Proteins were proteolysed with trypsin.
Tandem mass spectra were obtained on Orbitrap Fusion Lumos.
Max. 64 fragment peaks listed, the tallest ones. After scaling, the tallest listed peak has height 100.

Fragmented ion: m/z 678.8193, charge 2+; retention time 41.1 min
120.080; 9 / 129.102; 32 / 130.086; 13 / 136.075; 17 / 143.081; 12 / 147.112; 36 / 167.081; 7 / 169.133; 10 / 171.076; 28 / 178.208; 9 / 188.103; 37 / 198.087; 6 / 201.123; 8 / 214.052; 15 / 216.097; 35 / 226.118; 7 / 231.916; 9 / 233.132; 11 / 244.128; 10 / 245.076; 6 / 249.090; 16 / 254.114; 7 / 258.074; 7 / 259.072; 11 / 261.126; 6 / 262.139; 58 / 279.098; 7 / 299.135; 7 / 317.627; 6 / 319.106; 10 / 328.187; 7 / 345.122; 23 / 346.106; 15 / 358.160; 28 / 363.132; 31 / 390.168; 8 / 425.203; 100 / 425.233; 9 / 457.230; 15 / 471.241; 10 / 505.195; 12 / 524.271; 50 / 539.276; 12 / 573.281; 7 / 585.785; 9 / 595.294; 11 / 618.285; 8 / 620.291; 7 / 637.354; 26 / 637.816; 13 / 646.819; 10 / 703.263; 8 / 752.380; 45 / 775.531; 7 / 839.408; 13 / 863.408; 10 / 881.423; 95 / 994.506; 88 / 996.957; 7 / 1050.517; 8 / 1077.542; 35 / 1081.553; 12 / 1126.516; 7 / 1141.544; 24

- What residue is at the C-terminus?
  Lysine, K.

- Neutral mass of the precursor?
  1355.624 Da [(m/z − 1.00728) × 2].

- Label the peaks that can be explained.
  y1-H2O+ (129.10), y1-NH3+ (130.09), imm. Y (136.08), y1+ (147.11), a2+ (188.10), b2-H2O+ (198.09), b2+ (216.10), int M[+15.9949]I-CO (233.13), y2-H2O+ (244.13), int ED (245.08), int TM[+15.9949] (249.09), int M[+15.9949]I (261.13), y2+ (262.14), int YD (279.10), b3-CH4SO+ (299.14), int DIV (328.19), b3-H2O+ (345.12), b3-NH3+ (346.11), int IED (358.16), b3+ (363.13), int M[+15.9949]IE (390.17), y3+ (425.20), int EDIV (457.23), int IEDI (471.24), int M[+15.9949]IED (505.20), y4+ (524.27), y5+ (637.35), precursor-CH4SO++ (646.82), b6-NH3+ (703.26), y6+ (752.38), y7-H2O+ (863.41), y7+ (881.42), y8+ (994.51), y9-CH4SO+ (1077.54), y9+ (1141.54)

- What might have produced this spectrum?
  NTM[+15.9949]IEDIVYDK
Probability: 99%
Also possible: none close

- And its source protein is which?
  Cell division protein FtsX (ftsX, A5FMG4), residues 140 to 150.

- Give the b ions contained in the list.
  b2 and b3.

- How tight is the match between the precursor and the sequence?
  The error is -2.8 ppm, given a calculated m/z of 678.8212.